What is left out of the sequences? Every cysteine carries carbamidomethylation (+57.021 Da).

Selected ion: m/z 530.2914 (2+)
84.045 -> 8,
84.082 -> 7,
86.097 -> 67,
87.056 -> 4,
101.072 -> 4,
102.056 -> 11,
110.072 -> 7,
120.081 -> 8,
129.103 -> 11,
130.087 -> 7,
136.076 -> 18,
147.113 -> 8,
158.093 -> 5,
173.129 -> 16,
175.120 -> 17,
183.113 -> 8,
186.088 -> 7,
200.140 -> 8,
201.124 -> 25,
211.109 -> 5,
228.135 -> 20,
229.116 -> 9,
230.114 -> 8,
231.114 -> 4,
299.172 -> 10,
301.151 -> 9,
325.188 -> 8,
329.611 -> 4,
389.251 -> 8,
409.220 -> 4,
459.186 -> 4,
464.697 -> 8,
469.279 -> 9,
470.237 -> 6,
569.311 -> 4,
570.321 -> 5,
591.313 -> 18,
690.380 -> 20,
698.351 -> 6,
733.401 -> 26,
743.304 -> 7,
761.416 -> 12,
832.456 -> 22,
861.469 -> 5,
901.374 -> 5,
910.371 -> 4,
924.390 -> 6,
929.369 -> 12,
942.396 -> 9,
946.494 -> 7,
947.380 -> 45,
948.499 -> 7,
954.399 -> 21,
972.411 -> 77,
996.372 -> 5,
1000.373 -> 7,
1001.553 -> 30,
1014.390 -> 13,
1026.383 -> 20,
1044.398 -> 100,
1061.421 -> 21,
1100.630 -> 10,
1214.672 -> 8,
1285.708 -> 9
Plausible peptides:
1) INAAVSDLTR | high, 99%
Mods: none
Calculated monoisotopic mass: 1058.5720 Da
Precursor error: -3.6 ppm
Share of listed intensity explained: 26%
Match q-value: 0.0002
Taxon: Sordaria macrospora
Order taken from the database: S6-D7, L8-T9
Fragment assignments:
84.045 -> 8 "none",
84.082 -> 7 "none",
86.097 -> 67 "L/I immonium",
87.056 -> 4 "N immonium",
101.072 -> 4 "none",
102.056 -> 11 "none",
110.072 -> 7 "none",
120.081 -> 8 "none",
129.103 -> 11 "none",
130.087 -> 7 "none",
136.076 -> 18 "none",
147.113 -> 8 "none",
158.093 -> 5 "y(1)-NH3",
173.129 -> 16 "none",
175.120 -> 17 "y(1)",
183.113 -> 8 "none",
186.088 -> 7 "none",
200.140 -> 8 "a(2)",
201.124 -> 25 "none",
211.109 -> 5 "b(2)-NH3",
228.135 -> 20 "b(2)",
229.116 -> 9 "none",
230.114 -> 8 "none",
231.114 -> 4 "none",
299.172 -> 10 "b(3)",
301.151 -> 9 "none",
325.188 -> 8 "none",
329.611 -> 4 "none",
389.251 -> 8 "y(3)",
409.220 -> 4 "none",
459.186 -> 4 "none",
464.697 -> 8 "none",
469.279 -> 9 "b(5)",
470.237 -> 6 "none",
569.311 -> 4 "none",
570.321 -> 5 "none",
591.313 -> 18 "y(5)",
690.380 -> 20 "y(6)",
698.351 -> 6 "none",
733.401 -> 26 "none",
743.304 -> 7 "none",
761.416 -> 12 "y(7)",
832.456 -> 22 "y(8)",
861.469 -> 5 "none",
901.374 -> 5 "none",
910.371 -> 4 "none",
924.390 -> 6 "none",
929.369 -> 12 "none",
942.396 -> 9 "none",
946.494 -> 7 "y(9)",
947.380 -> 45 "none",
948.499 -> 7 "none",
954.399 -> 21 "none",
972.411 -> 77 "none",
996.372 -> 5 "none",
1000.373 -> 7 "none",
1001.553 -> 30 "none",
1014.390 -> 13 "none",
1026.383 -> 20 "none",
1044.398 -> 100 "none",
1061.421 -> 21 "none",
1100.630 -> 10 "none",
1214.672 -> 8 "none",
1285.708 -> 9 "none"

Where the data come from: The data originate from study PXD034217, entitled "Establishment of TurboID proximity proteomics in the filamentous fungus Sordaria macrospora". The analysed material came from Sordaria macrospora. Mycelium ground in liquid nitrogen, lysed, SDS-denatured; biotinylated proteins enriched on Strep-Tactin Sepharose, short SDS-PAGE, in-gel trypsin digest, C18 StageTips; nanoLC C18 50 cm, Q Exactive HF, HCD, label-free quantification (MaxQuant). Recorded for this sample: material: mycelium; medium: Sordaria Westergaard's medium with 50 nM biotin and 40 mg/L arginine; time: 4 days growth; treatment: biotin boost 10 µM, 30 min; extract: biotin affinity purification (Strep-Tactin). Digestion protease: trypsin. Source instrument: Q Exactive HF. Processing: isotope clusters collapsed and converted to charge 1; other peaks left as measured.